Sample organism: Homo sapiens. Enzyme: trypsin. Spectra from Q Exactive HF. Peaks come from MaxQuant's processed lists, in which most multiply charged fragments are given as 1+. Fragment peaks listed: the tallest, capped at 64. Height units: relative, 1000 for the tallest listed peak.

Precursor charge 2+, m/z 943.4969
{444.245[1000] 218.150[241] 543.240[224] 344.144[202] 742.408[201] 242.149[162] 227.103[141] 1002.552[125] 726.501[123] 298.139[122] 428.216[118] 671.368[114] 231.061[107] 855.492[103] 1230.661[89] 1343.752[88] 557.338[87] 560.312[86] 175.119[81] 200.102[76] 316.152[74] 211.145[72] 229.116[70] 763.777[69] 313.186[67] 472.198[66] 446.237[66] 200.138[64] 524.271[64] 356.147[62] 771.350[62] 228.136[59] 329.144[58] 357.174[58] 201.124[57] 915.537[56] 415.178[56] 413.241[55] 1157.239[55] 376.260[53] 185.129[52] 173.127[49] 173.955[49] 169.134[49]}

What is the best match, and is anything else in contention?
  DDIQALDIFLANLPEAK, 0.99

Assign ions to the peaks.
444.245: y4
218.150: y2
543.240: b5
344.144: b3
742.408: y7
242.149: internal IQ
227.103: internal PE
1002.552: y9
298.139: internal PEA
428.216: internal DIQA
671.368: y6
231.061: b2
855.492: y8
1230.661: y11
1343.752: y12
200.102: internal QA
316.152: a3
211.145: internal LP
229.116: internal DI
313.186: internal IQA
472.198: b4
446.237: internal FLAN
200.138: y2-18
771.350: b7
357.174: internal DIQ
201.124: y2-17
413.241: internal ALDI
185.129: internal AL

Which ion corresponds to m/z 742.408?
The peak at m/z 742.408 is the ion y7, which here means the last 7 residues (ANLPEAK), charge 1+.

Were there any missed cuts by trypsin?
None were missed.